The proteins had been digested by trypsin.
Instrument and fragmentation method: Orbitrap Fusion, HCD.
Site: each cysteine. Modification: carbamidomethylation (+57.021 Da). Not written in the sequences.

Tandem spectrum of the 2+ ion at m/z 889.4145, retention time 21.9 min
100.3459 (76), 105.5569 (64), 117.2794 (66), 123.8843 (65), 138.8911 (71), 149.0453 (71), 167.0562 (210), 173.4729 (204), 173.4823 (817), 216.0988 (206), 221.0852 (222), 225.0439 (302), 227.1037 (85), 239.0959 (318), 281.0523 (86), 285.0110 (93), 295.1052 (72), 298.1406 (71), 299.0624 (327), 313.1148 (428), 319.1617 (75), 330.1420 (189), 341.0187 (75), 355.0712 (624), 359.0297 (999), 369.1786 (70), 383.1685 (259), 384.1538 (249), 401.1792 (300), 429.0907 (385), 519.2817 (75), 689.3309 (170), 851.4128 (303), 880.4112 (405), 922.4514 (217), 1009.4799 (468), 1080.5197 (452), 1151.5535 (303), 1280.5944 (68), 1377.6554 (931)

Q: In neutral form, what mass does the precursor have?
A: Mass (neutral) 1776.814 Da, computed as (m/z − 1.00728) × 2.

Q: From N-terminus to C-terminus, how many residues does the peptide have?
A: It has 19 residues.

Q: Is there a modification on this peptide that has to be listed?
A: No, there is none to report.

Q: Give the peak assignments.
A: b2 = 216.0988 | int. PE = 227.1037 | int. APE = 298.1406 | b3-NH3 = 313.1148 | y3 = 319.1617 | b3 = 330.1420 | int. APEA = 369.1786 | b4-H2O = 383.1685 | b4-NH3 = 384.1538 | b4 = 401.1792 | y5 = 519.2817 | y15++ = 689.3309 | y9 = 851.4128 | parent-H2O++ = 880.4112 | y10 = 922.4514 | y11 = 1009.4799 | y12 = 1080.5197 | y13 = 1151.5535 | y14 = 1280.5944 | y15 = 1377.6554

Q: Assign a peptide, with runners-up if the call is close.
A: QSNAPEAASASSGTSLGDK - near certain

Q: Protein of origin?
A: Protein translocase subunit SecE (secE, Q727D3), residues 5 to 23.

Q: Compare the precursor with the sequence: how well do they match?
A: Theoretical m/z = 889.4136, thus error = +1.0 ppm.

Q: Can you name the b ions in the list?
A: b2, b3 and b4.